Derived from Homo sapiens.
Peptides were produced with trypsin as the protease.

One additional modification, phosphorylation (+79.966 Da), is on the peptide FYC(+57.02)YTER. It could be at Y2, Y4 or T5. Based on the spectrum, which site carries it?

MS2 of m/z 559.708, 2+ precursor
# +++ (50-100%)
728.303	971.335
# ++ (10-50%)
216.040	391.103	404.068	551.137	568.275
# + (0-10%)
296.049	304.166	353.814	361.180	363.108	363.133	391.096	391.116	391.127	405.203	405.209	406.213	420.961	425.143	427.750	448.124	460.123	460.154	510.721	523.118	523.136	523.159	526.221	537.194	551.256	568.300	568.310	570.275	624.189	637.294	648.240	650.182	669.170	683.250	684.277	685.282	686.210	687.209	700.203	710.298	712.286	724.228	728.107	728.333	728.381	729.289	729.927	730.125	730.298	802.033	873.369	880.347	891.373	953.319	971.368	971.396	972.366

b2 at 391.103, y4 at 568.275 and y5 at 728.303 can be explained by Y2 but not by Y4. b2 at 391.103, y4 at 568.275 and y5 at 728.303 can be explained by Y2 but not by T5. The position is Y2, as in FY(+79.97)C(+57.02)YTER.

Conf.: confident
Fragment assignments: y3 405.209, y4 568.275, y5 728.303, y6 971.335, b2 391.103, b3 551.137, y5-H2O 710.298, y6-H2O 953.319, a2 363.108, a3 523.136, p-H3PO4^2+ 510.721, Y(+79.97)C(+57.02) internal 404.068